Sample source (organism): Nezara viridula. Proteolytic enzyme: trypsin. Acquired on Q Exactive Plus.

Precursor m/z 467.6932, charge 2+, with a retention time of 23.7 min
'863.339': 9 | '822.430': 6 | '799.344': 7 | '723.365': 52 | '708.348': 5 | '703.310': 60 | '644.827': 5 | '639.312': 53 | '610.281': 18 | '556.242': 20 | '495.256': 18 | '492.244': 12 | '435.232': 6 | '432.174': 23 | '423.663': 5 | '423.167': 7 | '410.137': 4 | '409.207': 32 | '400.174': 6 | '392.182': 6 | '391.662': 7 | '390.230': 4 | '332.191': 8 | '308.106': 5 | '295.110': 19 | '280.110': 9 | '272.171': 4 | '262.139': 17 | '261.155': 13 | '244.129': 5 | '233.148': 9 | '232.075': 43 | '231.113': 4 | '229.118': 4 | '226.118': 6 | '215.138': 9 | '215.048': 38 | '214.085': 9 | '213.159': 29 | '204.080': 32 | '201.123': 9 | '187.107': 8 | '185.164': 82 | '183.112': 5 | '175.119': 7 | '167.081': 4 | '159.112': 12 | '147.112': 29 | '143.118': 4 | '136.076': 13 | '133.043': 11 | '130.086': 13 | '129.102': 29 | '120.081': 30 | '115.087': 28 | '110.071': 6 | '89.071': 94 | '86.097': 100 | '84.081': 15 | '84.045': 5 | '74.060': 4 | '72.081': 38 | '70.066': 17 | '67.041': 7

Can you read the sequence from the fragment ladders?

A precursor at m/z 467.6932 with charge 2+ means a neutral mass of 933.372 Da.

y series from the C-terminal end, starting value H2O + H+ (19.018):
y1 147.112: +128.094 = K
y2 262.139: +115.027 = D
y3 409.207: +147.068 = F
y4 556.242: +147.035 = M(+15.99)
y5 703.310: +147.068 = F
y6 863.339: +160.029 = C(+57.02)
Delta mass, final y ion to intact peptide (MH+): 71.04 = A

Assigned peptide AC[+57.0215]FM[+15.9949]FDK, theoretical mass 933.372 Da.

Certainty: high, 99%
What each peak is: 703.31 y5; 639.31 y5-CH4SO; 232.08 b2; 204.08 a2; 409.21 y3; 120.08 imm(F); 147.11 y1; 129.10 y1-H2O; 432.17 y6^2; 556.24 y4; 262.14 y2; 84.08 imm(K-NH3); 130.09 y1-NH3; 492.24 y4-CH4SO; 133.04 imm(C(cam)); 863.34 y6; 799.34 y6-CH4SO; 423.17 y6-H2O^2; 400.17 y6-CH4SO^2; 392.18 y3-NH3; 244.13 y2-H2O; 423.66 y6-NH3^2; 410.14 internal M[+15.9949]FD
Probably mixed in: LVIDYANK/2 at m/z 468.26, with 213.16 b2; 261.16 y2; 332.19 y3; 495.26 y4; 610.28 y5; 723.37 y6; 822.43 y7